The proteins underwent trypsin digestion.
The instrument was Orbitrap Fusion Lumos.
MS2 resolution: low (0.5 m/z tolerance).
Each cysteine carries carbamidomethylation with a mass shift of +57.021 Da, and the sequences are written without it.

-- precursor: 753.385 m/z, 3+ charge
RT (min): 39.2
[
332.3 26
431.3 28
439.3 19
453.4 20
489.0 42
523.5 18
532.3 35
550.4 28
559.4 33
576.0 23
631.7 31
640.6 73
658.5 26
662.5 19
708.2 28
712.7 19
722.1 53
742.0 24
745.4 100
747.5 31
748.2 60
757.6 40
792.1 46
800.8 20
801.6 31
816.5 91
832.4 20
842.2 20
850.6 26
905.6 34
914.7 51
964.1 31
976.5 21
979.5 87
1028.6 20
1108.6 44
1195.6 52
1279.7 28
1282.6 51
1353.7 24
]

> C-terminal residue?
Residue: lysine (K).

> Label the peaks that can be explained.
745.4 is y7, 816.5 is y8, 979.5 is y9, 640.6 is b12^2+, 722.1 is b13^2+, 1195.6 is y11, 914.7 is b17^2+, 1282.6 is y12, 792.1 is b15-18^2+, 1108.6 is y10, 489.0 is b9^2+, 757.6 is b14^2+, 532.3 is b10^2+, 905.6 is b8, 559.4 is y5, 964.1 is b18^2+, 747.5 is p-18^3+, 431.3 is y4, 1279.7 is b12, 550.4 is b5, 332.3 is y3, 658.5 is y6, 850.6 is b16^2+, 742.0 is y14^2+, 1353.7 is y13, 576.0 is b11^2+, 976.5 is b9, 453.4 is b8^2+, 800.8 is b15^2+, 523.5 is b10-18^2+

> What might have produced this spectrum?
RPAPKPEEASSEYASVQVQGK (confidence 99%)

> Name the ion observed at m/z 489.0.
m/z 489.0 is assigned as b9^2+, that is, the first 9 residues (RPAPKPEEA), charge 2+.

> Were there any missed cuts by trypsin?
No, none.

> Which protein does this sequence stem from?
Tyrosine-protein phosphatase non-receptor type substrate 1-like (LOC110086039, A0ABM5G532), residues 476 to 496.

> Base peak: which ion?
You are looking at y7 at m/z 745.4, which corresponds to the last 7 residues (SVQVQGK), charge 1+.